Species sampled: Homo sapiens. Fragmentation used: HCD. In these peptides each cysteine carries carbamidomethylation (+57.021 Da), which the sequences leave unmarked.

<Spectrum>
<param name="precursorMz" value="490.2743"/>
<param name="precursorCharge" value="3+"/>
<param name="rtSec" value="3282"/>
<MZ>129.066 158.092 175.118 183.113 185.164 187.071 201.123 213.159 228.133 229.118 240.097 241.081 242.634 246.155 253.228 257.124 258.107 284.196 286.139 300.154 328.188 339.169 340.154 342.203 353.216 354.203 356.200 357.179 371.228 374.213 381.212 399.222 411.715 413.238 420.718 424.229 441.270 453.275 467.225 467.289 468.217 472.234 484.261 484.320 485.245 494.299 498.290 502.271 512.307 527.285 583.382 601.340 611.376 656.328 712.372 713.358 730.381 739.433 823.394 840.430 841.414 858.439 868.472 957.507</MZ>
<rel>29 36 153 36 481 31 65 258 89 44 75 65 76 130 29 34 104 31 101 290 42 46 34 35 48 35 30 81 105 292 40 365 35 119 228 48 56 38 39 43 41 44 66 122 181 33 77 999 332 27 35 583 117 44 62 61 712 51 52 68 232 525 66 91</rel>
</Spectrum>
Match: LVADLVQEVQQAR - 99%
Formula: C63H109N19O21 | Calculated monoisotopic mass: 1467.8045 Da | Share of listed intensity explained: 86% | Bond coverage: 11 of 12 | Taxon: Homo sapiens | Observed mass: 1467.801 Da | Order not fixed by the main ion series: L1-V2
Annotated peaks:
- 175.118: y1
- 246.155: y2
- 374.213: y3
- 502.271: y4
- 601.340: y5
- 730.381: y6
- 858.439: y7
- 957.507: y8
- 213.159: b2
- 284.196: b3
- 399.222: b4
- 512.307: b5
- 611.376: b6
- 739.433: b7
- 868.472: b8
- 158.092: y1-NH3
- 356.200: y3-H2O
- 484.261: y4-H2O
- 485.245: y4-NH3
- 712.372: y6-H2O
- 713.358: y6-NH3
- 357.179: y6-NH3²⁺
- 840.430: y7-H2O
- 841.414: y7-NH3
- 420.718: y7-H2O²⁺
- 527.285: y9-NH3²⁺
- 381.212: b4-H2O
- 494.299: b5-H2O
- 185.164: a2
- 371.228: a4
- 583.382: a6
- 187.071: internal AD
- 201.123: internal DL-CO
- 228.133: internal VQ
- 229.118: internal DL
- 240.097: internal QE-H2O
- 257.124: internal QQ
- 258.107: internal QE
- 286.139: internal VAD
- 300.154: internal ADL
- 328.188: internal DLV